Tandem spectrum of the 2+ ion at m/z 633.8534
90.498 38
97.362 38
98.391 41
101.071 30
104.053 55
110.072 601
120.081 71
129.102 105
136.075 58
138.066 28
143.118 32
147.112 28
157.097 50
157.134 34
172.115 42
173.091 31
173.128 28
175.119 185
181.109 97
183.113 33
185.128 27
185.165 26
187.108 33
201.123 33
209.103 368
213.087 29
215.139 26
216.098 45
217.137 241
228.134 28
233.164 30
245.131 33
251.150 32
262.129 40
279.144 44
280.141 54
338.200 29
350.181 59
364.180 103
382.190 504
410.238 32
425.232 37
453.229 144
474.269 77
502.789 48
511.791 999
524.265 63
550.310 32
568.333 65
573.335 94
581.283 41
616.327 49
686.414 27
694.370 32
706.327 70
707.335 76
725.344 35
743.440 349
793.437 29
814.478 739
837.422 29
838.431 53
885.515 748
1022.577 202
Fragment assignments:
104.053 → Imm-M
110.072 → Imm-H
129.102 → int VG-28
157.097 → int VG
175.119 → y1
181.109 → int HA-28
209.103 → int HA
217.137 → a2
245.131 → b2
251.150 → int IH
280.141 → int HAA
364.180 → b3-18
382.190 → b3
425.232 → a4
453.229 → b4
474.269 → y4
502.789 → y10-18(2+)
511.791 → y10(2+)
524.265 → b5
568.333 → y11(2+)
573.335 → y5
581.283 → b6
686.414 → y6
694.370 → b7
743.440 → y7
793.437 → b8
814.478 → y8
885.515 → y9
1022.577 → y10
Peptide: MIHAAGLVGLER
P(correct): 99%
Not ruled out: none
Mods: none
Molecular formula: C55H95N17O15S
Monoisotopic mass: 1265.6914 Da

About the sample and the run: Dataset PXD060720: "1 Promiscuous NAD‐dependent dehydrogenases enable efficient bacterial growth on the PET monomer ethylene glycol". Sample species: Paracoccus denitrificans SD1. Protein cleavage by trypsin. The fragmentation method was HCD, and the measurements were made on Orbitrap Exploris 480.